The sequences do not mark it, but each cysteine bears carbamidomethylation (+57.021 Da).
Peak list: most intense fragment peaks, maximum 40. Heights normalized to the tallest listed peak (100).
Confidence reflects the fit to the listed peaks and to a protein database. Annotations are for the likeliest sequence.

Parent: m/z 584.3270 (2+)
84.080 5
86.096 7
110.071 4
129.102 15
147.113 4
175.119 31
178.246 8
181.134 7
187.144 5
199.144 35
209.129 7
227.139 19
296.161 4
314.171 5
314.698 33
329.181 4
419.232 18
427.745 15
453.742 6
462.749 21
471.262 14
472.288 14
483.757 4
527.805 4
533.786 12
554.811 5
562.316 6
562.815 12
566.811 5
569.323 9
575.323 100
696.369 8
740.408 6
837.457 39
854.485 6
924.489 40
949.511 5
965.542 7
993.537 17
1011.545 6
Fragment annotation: 575.323 precursor-H2O++ | 924.489 y8-NH3 | 837.457 y7-NH3 | 199.144 a2 | 314.698 y5++ | 175.119 y1 | 462.749 y8-NH3++ | 227.139 b2 | 419.232 y7-NH3++ | 993.537 b9 | 427.745 y7++ | 472.288 y4 | 471.262 y8++ | 696.369 b6 | 209.129 b2-H2O | 965.542 a9 | 86.096 immonium L/I | 854.485 y7 | 740.408 y6-NH3 | 314.171 b3 | 527.805 y9++ | 296.161 b3-H2O
Proposed peptide: (ac)-ALSPERPVTR (0.80)
Observed mass: 1166.639 Da

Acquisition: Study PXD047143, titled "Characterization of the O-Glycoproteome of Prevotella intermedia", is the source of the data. The sample originates from Prevotella intermedia ATCC 25611 = DSM 20706. Experimental condition: strain: ATCC 25611. The protein sample was treated with trypsin for digestion. Instrument = Orbitrap Fusion Lumos; fragmentation = HCD.